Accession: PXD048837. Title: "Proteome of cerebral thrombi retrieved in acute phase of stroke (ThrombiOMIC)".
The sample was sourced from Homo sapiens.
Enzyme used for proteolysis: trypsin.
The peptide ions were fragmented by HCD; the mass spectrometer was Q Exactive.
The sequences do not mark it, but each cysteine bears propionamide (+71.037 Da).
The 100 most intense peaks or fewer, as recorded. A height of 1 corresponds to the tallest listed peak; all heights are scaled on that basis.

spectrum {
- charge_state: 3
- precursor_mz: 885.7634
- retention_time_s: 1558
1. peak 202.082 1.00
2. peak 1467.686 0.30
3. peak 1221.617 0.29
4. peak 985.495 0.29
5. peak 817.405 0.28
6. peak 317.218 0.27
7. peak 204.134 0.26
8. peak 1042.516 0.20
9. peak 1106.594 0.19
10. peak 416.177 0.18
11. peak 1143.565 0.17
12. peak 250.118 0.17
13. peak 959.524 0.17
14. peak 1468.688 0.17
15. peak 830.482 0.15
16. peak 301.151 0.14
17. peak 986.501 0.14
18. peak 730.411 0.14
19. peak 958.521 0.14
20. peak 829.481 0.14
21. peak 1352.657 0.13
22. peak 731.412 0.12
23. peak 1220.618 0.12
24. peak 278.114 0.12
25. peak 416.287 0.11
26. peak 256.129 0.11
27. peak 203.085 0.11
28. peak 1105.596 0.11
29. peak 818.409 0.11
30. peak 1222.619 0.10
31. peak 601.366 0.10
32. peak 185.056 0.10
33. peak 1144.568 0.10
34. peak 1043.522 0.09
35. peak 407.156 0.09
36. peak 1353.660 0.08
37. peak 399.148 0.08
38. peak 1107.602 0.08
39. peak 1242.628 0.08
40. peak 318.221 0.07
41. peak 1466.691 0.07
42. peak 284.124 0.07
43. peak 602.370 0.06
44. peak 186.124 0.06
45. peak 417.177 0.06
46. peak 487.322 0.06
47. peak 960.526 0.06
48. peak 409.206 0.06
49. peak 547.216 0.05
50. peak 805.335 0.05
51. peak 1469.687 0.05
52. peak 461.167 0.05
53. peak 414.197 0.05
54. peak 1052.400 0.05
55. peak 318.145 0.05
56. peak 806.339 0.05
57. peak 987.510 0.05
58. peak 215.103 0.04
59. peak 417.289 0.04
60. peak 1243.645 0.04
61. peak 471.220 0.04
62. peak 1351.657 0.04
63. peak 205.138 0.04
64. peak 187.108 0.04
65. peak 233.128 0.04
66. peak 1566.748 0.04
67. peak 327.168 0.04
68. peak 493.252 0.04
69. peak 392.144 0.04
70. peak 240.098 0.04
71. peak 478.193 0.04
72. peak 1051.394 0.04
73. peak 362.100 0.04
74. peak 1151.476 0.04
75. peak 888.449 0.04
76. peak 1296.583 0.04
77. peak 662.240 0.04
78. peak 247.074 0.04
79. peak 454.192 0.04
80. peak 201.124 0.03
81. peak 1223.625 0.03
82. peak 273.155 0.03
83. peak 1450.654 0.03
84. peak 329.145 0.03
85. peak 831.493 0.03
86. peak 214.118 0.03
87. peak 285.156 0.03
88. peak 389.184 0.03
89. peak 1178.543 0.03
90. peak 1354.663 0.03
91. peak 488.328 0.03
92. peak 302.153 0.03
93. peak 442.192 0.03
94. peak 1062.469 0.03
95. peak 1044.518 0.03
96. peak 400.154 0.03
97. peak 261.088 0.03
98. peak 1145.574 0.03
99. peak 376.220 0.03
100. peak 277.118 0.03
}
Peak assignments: [(376.22, "y4"), (817.41, "y8"), (409.21, "y8^2"), (888.45, "y9"), (985.50, "y10"), (493.25, "y10^2"), (1042.52, "y11"), (1143.57, "y12"), (1242.63, "y13"), (278.11, "b2"), (407.16, "b3"), (478.19, "b4"), (261.09, "b2-17"), (461.17, "b4-17"), (547.22, "b5-18"), (1062.47, "b10-18"), (1296.58, "b12-18"), (250.12, "a2"), (256.13, "internal TGP"), (327.17, "internal TGPA"), (329.15, "internal QEA"), (416.18, "internal SQEA"), (442.19, "internal PSQE"), (417.18, "internal SQEA iso1"), (818.41, "y8 iso1"), (986.50, "y10 iso1"), (987.51, "y10 iso2"), (1043.52, "y11 iso1"), (1044.52, "y11 iso2"), (1144.57, "y12 iso1"), (1145.57, "y12 iso2")]
ID: NYEASVDSLTFSVVTGPAPSQEAGTK - 98%
Chemical formula: C115H179N29O43 | Precursor mass error: -1.0 ppm | Share of listed intensity explained: 30% | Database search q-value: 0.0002 | Protein match: Protein-glutamine gamma-glutamyltransferase 2 (TGM2, P21980) | Position in protein: 49-74 | Protein's organism: Homo sapiens | Precursor neutral mass: 2654.268 Da | Residues the ladder does not order: N1-Y2, S5-V13, P19-E22, A23-K26